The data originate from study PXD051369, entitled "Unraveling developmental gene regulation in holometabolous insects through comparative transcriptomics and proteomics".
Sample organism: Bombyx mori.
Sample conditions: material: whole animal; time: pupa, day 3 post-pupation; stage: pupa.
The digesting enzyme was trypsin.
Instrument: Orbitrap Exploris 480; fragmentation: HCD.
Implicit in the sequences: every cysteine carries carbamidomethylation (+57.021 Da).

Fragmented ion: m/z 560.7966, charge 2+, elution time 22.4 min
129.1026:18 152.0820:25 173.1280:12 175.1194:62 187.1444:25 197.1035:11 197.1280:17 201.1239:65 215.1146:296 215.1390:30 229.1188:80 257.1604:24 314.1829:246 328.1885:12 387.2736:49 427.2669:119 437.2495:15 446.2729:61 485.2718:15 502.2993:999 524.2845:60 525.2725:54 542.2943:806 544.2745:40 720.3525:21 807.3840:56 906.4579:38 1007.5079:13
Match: LTVSGEGDSKK
Match confidence: 0.90
Calculated monoisotopic mass: 1119.5772 Da
Error: +1.3 ppm
Intensity explained: 7%
Bond coverage: 4 of 10
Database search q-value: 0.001
Protein: Endoplasmic reticulum transmembrane protein (101735495, A0A8R2ANS9)
Annotation: 807.3840 y8 | 906.4579 y9 | 215.1390 b2 | 187.1444 a2 | 720.3525 y7 | 129.1026 y1-H2O | 197.1280 b2-H2O | 1007.5079 y10